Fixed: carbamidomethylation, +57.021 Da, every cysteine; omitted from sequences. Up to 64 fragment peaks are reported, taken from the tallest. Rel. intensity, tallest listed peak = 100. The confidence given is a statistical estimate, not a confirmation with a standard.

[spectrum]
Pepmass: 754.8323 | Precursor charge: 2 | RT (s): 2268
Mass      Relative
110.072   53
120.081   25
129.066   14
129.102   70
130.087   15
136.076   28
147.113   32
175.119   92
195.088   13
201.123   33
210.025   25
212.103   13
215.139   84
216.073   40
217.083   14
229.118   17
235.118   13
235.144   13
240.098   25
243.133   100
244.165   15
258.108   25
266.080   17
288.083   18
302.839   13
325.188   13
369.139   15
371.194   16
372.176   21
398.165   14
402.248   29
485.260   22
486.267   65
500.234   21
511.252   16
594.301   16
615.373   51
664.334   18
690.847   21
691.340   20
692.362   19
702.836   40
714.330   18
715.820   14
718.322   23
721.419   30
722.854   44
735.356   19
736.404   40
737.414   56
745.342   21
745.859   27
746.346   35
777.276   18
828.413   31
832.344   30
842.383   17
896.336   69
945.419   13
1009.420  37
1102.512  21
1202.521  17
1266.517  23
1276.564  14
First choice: LEEQLGRM[+15.9949]EN[+0.9840]GDT
Probability: 0.50
Other possibilities: another sequence or form (prob. 0.50)
Measured neutral mass: 1507.650 Da
Peak labels: 215.139 a2 | 217.083 y2-H2O | 243.133 b2 | 288.083 int. N[+0.9840]GD | 372.176 b3 | 500.234 b4 | 832.344 y8-CH4SO | 896.336 y8 | 945.419 y9-CH4SO | 1009.420 y9 | 1102.512 b9 | 1202.521 y11-CH4SO | 1266.517 y11

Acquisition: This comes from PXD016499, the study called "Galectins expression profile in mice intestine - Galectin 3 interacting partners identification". The sample was prepared from Mus musculus. Recorded for this sample: strain: C57BL/6; material: jejunum enterocytes. Proteolysis was carried out with trypsin. How were the ions fragmented? By HCD.